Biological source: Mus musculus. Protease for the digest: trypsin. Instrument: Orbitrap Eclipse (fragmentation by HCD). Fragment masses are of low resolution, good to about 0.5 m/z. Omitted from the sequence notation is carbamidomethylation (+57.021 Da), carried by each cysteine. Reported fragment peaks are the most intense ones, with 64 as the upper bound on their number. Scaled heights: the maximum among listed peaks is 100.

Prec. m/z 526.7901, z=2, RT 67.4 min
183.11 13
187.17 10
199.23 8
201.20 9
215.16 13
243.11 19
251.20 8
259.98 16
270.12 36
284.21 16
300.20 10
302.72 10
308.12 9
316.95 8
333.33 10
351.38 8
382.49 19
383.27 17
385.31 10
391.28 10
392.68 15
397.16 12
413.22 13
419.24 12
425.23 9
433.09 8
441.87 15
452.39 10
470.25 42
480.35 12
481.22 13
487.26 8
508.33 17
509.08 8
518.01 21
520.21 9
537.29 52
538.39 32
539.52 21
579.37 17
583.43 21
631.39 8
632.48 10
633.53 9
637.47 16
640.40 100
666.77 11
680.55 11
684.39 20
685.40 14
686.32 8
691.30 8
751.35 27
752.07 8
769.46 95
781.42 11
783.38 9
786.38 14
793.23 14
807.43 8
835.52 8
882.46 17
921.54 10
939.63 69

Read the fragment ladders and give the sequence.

The precursor at m/z 526.7901 with charge 2+ has a neutral mass of 1051.566 Da.

y ladder (C-terminus first), start = water + proton (19.018):
y2 270.12: +251.10 = a gap that may be H + N (this step gives no order)
y3 383.27: +113.15 = L/I
y4 470.25: +86.98 = S
y6 640.40: +170.15 = a gap that may be A + V, or G + L/I (this step gives no order)
y7 769.46: +129.06 = E
y8 882.46: +113.00 = L/I
y9 939.63: +57.17 = G
Last y -> MH+ (whole peptide): 112.94 = L/I

The b series goes from the N-terminus, and its starting value is a proton (1.007):
b? 284.21: +283.20 = a gap that may be P + W (this step gives no order)
b? 413.22: +129.01 = E

Partial sequence: LGLE(170.15 Da)SL(251.10 Da). Leu and Ile weigh the same, so both are written L.

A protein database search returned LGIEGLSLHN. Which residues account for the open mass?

GL accounts for the 170.15 gap (calc. 170.106).
HN accounts for the 251.10 gap (calc. 251.102).
Total: 1051.566 Da calculated, 1051.566 Da from the precursor.

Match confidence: high
Peak labels:
270.12	y2
383.27	y3
470.25	y4
640.40	y6
769.46	y7
882.46	y8
441.87	y8(2+)
939.63	y9
284.21	b3
413.22	b4
921.54	y9-H2O
385.31	a4 or y7(2+)
583.43	b6 or y5
518.01	p-H2O(2+)